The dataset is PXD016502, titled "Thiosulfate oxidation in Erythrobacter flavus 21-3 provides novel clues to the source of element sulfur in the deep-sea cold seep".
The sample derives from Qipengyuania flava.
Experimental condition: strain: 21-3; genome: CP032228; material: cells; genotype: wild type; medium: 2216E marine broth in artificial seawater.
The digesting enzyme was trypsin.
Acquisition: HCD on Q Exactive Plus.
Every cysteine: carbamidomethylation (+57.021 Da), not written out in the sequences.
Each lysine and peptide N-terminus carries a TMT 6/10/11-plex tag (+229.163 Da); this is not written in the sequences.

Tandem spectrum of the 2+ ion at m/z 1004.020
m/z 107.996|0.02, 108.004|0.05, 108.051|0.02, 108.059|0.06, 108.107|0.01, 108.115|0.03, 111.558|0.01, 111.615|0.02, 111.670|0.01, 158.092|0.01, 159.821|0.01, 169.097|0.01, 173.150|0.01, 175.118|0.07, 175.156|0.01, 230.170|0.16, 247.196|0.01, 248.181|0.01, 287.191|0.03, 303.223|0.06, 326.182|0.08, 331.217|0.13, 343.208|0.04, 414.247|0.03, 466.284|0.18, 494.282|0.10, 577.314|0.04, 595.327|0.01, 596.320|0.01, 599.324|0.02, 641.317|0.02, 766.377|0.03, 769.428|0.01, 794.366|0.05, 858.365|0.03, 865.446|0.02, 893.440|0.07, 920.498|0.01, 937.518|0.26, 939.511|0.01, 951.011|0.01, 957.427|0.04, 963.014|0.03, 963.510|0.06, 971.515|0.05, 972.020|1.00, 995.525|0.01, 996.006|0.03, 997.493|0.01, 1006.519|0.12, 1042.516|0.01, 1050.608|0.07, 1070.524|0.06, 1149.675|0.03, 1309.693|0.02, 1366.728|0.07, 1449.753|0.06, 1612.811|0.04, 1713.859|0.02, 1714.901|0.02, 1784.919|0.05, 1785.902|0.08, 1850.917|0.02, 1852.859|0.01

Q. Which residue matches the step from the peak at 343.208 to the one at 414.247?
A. For a gap of 71.039, the match is alanine (A), with residue mass 71.037.

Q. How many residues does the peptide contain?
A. Its length is 17 residues.

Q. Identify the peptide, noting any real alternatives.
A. TYM(+15.99)GCVLPAGLGQAPAR
Confidence: secure, 99%

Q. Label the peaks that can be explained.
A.
158.092  y1-NH3
175.118  y1
230.170  intact tag
303.223  a1
326.182  y3-NH3
331.217  b1
343.208  y3
414.247  y4
466.284  a2
494.282  b2
577.314  b3-CH4SO
599.324  y6
641.317  b3
769.428  y8
794.366  b5-CH4SO
858.365  b5
893.440  b6-CH4SO
920.498  y10-NH3
937.518  y10
957.427  b6
972.020  prec-CH4SO++
995.525  prec-NH3++
1006.519  b7-CH4SO
1042.516  a7
1050.608  y11
1070.524  b7
1149.675  y12
1309.693  y13
1366.728  y14
1449.753  y15-CH4SO
1612.811  y16-CH4SO

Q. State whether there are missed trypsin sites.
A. Count: 0.

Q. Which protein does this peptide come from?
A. Acetyl-CoA C-acyltransferase (D0Y83_11465, A0A222EVD0), residues 57 to 73.

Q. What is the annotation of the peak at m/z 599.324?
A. m/z 599.324 is assigned as y6, that is, the last 6 residues (GQAPAR), charge 1+.

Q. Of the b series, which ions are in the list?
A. b1, b2, b3, b5, b6 and b7.